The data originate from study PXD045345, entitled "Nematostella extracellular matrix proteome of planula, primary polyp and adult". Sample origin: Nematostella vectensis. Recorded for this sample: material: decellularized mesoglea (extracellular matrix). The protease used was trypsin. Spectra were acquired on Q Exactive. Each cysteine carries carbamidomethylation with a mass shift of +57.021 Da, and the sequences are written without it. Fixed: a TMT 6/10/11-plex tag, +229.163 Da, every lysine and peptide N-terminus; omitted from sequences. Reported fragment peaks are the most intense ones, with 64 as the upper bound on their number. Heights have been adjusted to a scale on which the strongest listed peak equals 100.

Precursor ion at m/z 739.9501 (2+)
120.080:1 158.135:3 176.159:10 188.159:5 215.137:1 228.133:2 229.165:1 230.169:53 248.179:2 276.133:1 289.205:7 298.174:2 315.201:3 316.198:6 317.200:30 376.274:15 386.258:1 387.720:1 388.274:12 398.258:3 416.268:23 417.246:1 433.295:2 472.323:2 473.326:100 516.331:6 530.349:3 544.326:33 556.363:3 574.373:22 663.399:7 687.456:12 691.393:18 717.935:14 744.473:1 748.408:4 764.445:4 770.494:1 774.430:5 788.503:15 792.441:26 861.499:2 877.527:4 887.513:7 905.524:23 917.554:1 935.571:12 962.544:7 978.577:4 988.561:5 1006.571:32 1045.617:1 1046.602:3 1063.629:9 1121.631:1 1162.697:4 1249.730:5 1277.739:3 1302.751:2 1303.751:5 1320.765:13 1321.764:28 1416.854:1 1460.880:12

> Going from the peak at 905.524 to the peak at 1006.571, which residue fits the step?
Measured gap 101.047 versus residue mass 101.048: a match to threonine (T).

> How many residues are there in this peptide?
9 residues long.

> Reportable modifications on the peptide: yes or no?
No, none to report.

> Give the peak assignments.
immonium F = 120.080, TL internal = 215.137, VQ internal = 228.133, tag ion = 230.169, QF internal = 276.133, a1 = 289.205, b1 = 317.200, y1 = 376.274, a2 = 388.274, b2-H2O = 398.258, b2 = 416.268, y2 = 473.326, a3 = 516.331, b3 = 544.326, y3-H2O = 556.363, y3 = 574.373, a4 = 663.399, y4 = 687.456, b4 = 691.393, a5 = 764.445, y5-H2O = 770.494, b5-H2O = 774.430, y5 = 788.503, b5 = 792.441, a6 = 877.527, b6-H2O = 887.513, b6 = 905.524, y6-H2O = 917.554, y6 = 935.571, a7 = 978.577, b7-H2O = 988.561, b7 = 1006.571, y7-H2O = 1045.617, y7-NH3 = 1046.602, y7 = 1063.629, y8 = 1162.697

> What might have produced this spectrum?
* SVQFTLTPK (very high)

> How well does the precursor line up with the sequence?
The mass error is -3.6 ppm, as the calculated m/z is 739.9528.

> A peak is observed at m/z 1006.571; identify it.
You are looking at b7 at m/z 1006.571, which corresponds to the first 7 residues (SVQFTLT), charge 1+.

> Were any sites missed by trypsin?
Count: 0.